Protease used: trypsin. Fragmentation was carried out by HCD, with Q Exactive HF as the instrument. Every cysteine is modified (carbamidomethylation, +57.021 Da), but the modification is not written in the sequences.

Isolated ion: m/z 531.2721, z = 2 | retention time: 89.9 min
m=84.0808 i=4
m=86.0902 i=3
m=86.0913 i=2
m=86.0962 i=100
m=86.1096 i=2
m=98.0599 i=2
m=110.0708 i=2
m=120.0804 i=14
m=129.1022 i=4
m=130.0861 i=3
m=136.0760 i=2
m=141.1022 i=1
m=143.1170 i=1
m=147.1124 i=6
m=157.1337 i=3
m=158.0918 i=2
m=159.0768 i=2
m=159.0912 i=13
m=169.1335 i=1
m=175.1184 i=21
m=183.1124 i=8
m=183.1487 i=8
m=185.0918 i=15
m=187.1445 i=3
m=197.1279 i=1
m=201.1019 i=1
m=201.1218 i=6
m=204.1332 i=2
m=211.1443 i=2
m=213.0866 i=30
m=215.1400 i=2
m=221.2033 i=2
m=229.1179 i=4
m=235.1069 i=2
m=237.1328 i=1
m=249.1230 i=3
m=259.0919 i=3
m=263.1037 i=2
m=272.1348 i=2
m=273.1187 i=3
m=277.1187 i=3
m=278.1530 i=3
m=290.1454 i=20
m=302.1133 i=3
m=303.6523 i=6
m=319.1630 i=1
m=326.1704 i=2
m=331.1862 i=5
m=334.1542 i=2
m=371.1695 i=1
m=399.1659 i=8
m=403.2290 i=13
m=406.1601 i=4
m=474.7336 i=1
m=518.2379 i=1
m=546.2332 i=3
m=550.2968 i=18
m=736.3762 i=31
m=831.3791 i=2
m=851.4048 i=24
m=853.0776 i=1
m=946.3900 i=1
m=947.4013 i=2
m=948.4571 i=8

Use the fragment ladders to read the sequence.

The precursor sits at m/z 531.2721 with charge 2+, so the neutral mass is 1060.530 Da.

y ions, from the C-terminus, starting at water plus a proton (19.018):
y1 175.1184: +156.1006 = R
y2 290.1454: +115.0270 = perhaps D
y3 403.2290: +113.0836 = L/I
y4 550.2968: +147.0678 = F
y5 736.3762: +186.0794 = W
y6 851.4048: +115.0286 = D
y7 948.4571: +97.0523 = P
Gap between the last y ion and the whole peptide (MH+): 113.08 = L/I

b series, read from the N-terminus, beginning at a proton (1.007):
b2 211.1443: +210.1370 = a gap that fits L/I + P (order open)
b3 326.1704: +115.0261 = D

These steps get as far as LPDWFL(115.0270 Da)R, leaving the gaps open. I and L are not distinguished.

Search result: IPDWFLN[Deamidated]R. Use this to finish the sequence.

115.0270: N[Deamidated], 115.027 by calculation
Peptide mass: 1060.534 Da (calculated).

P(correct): 0.99
Peak identities: immonium L/I at 86.0962, immonium F at 120.0804, y(1)-NH3 at 158.0918, immonium W at 159.0912, y(1) at 175.1184, a(2) at 183.1487, int PD-CO at 185.0918, int LN[Deamidated]-CO at 201.1218, b(2) at 211.1443, int PD at 213.0866, int LN[Deamidated] at 229.1179, y(2)-H2O at 272.1348, y(2)-NH3 at 273.1187, y(2) at 290.1454, int DW at 302.1133, b(3) at 326.1704, int WF at 334.1542, int PDW at 399.1659, y(3) at 403.2290, y(7)^2+ at 474.7336, int PDWF at 546.2332, y(4) at 550.2968, y(5) at 736.3762, y(6) at 851.4048, y(7) at 948.4571